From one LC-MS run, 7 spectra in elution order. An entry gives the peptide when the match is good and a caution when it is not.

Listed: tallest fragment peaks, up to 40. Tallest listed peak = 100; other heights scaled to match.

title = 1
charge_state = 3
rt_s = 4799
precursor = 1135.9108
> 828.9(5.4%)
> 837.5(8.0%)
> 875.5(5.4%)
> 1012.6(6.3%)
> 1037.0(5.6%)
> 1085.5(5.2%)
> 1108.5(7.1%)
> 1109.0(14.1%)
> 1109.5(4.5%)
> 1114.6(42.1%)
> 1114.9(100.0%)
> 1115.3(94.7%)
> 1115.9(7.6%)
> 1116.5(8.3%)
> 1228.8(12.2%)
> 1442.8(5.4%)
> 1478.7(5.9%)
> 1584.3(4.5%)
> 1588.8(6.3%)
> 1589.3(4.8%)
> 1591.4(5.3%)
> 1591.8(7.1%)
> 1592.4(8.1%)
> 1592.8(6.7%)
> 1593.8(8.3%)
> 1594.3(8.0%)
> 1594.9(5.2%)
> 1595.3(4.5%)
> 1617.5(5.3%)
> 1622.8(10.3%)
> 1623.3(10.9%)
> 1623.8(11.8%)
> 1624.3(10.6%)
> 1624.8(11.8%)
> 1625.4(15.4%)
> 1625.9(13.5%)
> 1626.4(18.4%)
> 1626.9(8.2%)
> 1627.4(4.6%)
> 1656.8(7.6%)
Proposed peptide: [+304.2071]-AFNAETFTFHADM[+15.9949]C[+57.0215]TLSEK[+304.2071]EK[+304.2071] - 90%
Modified residues: a TMTpro tag on the N-terminus, oxidation on M13, carbamidomethylation on C14, a TMTpro tag on K19 and a TMTpro tag on K21 | Molecular formula: C132[13C]21H236N30[15N]6O46S2 | Calculated monoisotopic mass: 3404.7202 Da | Precursor error: -2.8 ppm | Measured neutral mass: 3404.711 Da
Annotation: 828.9 b12(2+), 837.5 b5, 875.5 y9(2+), 1012.6 y3, 1037.0 y12(2+), 1085.5 b7, 1228.8 y5, 1656.8 b12

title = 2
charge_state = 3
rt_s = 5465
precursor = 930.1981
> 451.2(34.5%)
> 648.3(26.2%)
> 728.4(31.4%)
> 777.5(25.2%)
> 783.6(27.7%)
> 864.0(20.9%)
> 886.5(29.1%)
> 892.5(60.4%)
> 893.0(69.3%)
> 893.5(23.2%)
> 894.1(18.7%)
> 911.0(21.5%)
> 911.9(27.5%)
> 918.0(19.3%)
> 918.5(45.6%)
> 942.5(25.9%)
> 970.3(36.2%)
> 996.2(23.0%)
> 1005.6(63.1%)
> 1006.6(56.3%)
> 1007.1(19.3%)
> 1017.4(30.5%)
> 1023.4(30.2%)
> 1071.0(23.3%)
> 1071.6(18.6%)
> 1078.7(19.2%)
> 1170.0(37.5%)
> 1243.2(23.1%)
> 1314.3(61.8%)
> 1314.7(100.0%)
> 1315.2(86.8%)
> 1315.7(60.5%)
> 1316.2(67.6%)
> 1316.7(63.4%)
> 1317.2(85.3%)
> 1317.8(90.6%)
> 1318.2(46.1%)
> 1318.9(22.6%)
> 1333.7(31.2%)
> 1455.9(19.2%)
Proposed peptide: [+304.2071]-PFVELDTNLPANRVPAGLEK[+304.2071] - 90%
Modified residues: a TMTpro tag on the N-terminus and a TMTpro tag on K20 | Molecular formula: C114[13C]14H208N28[15N]4O36 | Calculated monoisotopic mass: 2787.5780 Da | Precursor error: -2.0 ppm | Measured neutral mass: 2787.572 Da
Annotation: 451.2 y1, 648.3 b3, 728.4 y11(2+), 777.5 b4, 886.5 b13(2+), 892.5 y14(2+), 918.5 y6, 1005.6 b6, 1017.4 y7, 1071.0 y17(2+), 1170.0 b19(2+), 1333.7 b9, 1455.9 y11

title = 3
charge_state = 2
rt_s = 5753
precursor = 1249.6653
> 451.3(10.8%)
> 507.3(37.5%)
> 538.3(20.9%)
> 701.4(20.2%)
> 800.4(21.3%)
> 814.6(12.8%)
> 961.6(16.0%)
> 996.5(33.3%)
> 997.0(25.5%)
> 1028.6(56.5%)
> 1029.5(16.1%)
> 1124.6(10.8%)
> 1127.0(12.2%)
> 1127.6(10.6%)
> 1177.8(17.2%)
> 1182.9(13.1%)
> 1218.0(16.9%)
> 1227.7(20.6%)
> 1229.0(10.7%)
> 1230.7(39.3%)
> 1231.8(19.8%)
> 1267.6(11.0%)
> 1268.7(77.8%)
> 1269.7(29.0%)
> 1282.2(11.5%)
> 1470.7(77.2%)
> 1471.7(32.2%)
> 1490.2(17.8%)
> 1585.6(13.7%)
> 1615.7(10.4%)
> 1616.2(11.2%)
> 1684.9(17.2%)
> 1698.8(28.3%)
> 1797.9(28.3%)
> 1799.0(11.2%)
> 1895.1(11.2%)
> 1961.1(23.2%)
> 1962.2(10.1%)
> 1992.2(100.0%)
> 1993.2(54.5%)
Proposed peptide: [+304.2071]-TTPPVLDSDGSYFLYSK[+304.2071] - 99%
Modified residues: a TMTpro tag on the N-terminus and a TMTpro tag on K17 | Molecular formula: C103[13C]14H178N20[15N]4O35 | Calculated monoisotopic mass: 2497.3238 Da | Precursor error: -3.1 ppm | Measured neutral mass: 2497.316 Da
Annotation: 451.3 y1, 507.3 b2, 538.3 y2, 701.4 y3 or b4, 800.4 b5, 814.6 y4, 961.6 y5, 996.5 y15(2+), 1028.6 b7, 1029.5 b7 13C, 1124.6 y6, 1230.7 b9, 1231.8 b9 13C, 1268.7 y8, 1269.7 y8 13C, 1470.7 y10, 1471.7 y10 13C, 1585.6 y11, 1684.9 b13, 1698.8 y12, 1797.9 y13 or b14, 1895.1 y14, 1961.1 b15, 1962.2 b15 13C, 1992.2 y15, 1993.2 y15 13C

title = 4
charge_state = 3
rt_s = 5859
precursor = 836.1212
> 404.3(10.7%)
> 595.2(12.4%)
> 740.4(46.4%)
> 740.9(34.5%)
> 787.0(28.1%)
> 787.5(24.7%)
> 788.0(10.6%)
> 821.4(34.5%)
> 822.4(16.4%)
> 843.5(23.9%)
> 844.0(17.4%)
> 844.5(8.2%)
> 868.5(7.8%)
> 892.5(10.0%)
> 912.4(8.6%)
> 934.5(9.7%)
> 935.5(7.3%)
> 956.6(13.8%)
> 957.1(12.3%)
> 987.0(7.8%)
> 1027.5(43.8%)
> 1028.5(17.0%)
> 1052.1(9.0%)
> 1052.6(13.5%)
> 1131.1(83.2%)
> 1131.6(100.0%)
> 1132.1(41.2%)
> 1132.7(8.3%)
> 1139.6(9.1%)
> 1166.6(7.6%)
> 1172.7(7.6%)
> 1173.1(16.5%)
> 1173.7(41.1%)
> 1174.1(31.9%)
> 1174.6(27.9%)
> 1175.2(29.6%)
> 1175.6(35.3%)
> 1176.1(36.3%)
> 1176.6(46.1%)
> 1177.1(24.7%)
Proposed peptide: [+304.2071]-VMFTEDLK[+304.2071]LPESFDAR - 99%
Modified residues: a TMTpro tag on the N-terminus and a TMTpro tag on K8 | Molecular formula: C101[13C]14H182N22[15N]4O33S | Calculated monoisotopic mass: 2505.3434 Da | Precursor error: -0.7 ppm | Measured neutral mass: 2505.342 Da
Annotation: 404.3 b1, 595.2 y5, 740.4 y10(2+), 787.0 b8(2+), 821.4 y7, 822.4 y7 13C, 843.5 b9(2+), 892.5 b10(2+), 912.4 b5, 934.5 y8, 935.5 y8 13C, 956.6 b11(2+), 1027.5 b6, 1028.5 b6 13C, 1052.1 y15(2+), 1131.6 b14(2+), 1166.6 b15(2+)

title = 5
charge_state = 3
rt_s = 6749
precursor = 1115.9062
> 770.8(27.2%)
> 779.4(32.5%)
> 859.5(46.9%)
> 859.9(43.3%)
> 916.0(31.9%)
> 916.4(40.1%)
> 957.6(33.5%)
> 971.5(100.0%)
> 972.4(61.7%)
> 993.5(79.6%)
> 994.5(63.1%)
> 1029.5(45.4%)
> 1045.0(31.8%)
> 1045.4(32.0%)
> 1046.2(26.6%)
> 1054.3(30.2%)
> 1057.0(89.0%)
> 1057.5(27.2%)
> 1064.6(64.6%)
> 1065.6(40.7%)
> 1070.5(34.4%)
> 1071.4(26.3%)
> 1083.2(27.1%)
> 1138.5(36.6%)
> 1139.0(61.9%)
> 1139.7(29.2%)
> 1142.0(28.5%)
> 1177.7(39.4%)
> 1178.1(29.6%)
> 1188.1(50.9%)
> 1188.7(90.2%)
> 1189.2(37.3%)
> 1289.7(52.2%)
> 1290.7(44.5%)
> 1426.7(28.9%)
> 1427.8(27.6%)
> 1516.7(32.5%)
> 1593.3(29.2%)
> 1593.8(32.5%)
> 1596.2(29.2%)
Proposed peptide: [+304.2071]-TMIEVDAPITVC[+57.0215]GDIHGQFFDLMK[+304.2071] - 90%
Modified residues: a TMTpro tag on the N-terminus, carbamidomethylation on C12 and a TMTpro tag on K24 | Molecular formula: C137[13C]14H239N31[15N]4O43S3 | Calculated monoisotopic mass: 3344.7104 Da | Precursor error: -4.1 ppm | Measured neutral mass: 3344.697 Da
Annotation: 770.8 y10(2+), 779.4 b4, 957.6 y5, 993.5 b6, 994.5 b6 13C, 1057.5 b17(2+), 1064.6 b7, 1065.6 b7 13C, 1142.0 y17(2+), 1289.7 y8, 1290.7 y8 13C, 1426.7 y9, 1427.8 y9 13C

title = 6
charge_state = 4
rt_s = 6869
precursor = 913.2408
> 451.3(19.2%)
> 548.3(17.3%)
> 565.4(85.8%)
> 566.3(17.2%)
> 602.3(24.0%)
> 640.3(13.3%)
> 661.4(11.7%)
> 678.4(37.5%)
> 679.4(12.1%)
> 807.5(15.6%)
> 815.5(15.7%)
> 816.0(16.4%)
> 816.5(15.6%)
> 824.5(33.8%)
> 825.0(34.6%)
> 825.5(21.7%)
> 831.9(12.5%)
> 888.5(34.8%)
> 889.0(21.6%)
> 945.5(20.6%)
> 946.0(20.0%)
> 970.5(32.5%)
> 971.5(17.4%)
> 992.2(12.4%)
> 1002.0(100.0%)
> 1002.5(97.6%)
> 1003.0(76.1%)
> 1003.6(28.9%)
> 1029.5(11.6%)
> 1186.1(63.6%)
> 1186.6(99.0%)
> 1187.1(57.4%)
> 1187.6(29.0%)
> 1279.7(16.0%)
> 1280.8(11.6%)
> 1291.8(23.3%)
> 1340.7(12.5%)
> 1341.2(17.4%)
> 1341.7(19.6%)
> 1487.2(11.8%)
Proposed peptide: [+304.2071]-HLEGMSDQAIM[+15.9949]ELNLPTGIPIVYELNK[+304.2071] - 80% / [+304.2071]-HLEGM[+15.9949]SDQAIMELNLPTGIPIVYELNK[+304.2071] - 10%
Positional isomers that this scan does not fully resolve.
Measured neutral mass: 3648.934 Da
Annotation (first sequence): 451.3 y1, 548.3 y2-17, 565.4 y2, 566.3 y2 13C, 602.3 b8(2+), 640.3 y8(2+), 661.4 y3-17, 678.4 y3, 679.4 y3 13C, 807.5 y4, 824.5 y12(2+), 831.9 b12(2+), 888.5 b13(2+), 945.5 b14(2+), 970.5 y5, 971.5 y5 13C, 1002.0 b15(2+), 1186.1 b19(2+), 1279.7 y8, 1280.8 y8 13C, 1340.7 b22(2+), 1487.2 b24(2+)

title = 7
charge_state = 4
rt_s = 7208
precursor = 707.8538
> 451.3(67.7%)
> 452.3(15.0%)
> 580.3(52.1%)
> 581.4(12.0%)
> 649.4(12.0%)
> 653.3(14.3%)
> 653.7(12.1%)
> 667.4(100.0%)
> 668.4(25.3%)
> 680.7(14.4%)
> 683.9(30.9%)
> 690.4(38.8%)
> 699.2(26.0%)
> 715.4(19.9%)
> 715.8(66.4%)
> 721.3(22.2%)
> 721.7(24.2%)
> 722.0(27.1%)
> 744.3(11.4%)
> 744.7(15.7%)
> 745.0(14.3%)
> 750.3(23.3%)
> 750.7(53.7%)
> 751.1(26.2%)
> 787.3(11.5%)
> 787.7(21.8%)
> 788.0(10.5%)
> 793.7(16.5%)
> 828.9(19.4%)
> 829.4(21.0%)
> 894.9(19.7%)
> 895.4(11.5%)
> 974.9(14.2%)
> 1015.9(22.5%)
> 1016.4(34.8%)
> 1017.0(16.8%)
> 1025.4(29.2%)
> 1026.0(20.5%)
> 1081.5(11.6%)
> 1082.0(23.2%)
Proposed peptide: [+304.2071]-AFNAETFTFHADMC[+57.0215]TLSEK[+304.2071] - 90%
Modified residues: a TMTpro tag on the N-terminus, carbamidomethylation on C14 and a TMTpro tag on K19 | Molecular formula: C113[13C]14H192N26[15N]4O38S2 | Calculated monoisotopic mass: 2827.3806 Da | Precursor error: +1.9 ppm | Measured neutral mass: 2827.386 Da
Annotation: 451.3 y1, 452.3 y1 13C, 580.3 y2, 581.4 y2 13C, 649.4 y3-18, 667.4 y3, 668.4 y3 13C, 690.4 b4-18, 829.4 b12(2+), 974.9 b14(2+), 1015.9 b15-18(2+), 1025.4 b15(2+), 1081.5 b16(2+)

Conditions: Organism of origin: Macaca mulatta. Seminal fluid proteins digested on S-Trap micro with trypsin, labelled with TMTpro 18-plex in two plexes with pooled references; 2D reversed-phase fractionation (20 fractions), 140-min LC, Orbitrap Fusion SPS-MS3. Conditions of this sample: run type: fraction series; material: seminal fluid; mixed conditions: pre-THC, moderate THC, heavy THC and post-discontinuation samples plus pooled reference. The proteins underwent trypsin digestion. Analysis was carried out on Orbitrap Fusion. Fragment masses are of low resolution, good to about 0.5 m/z.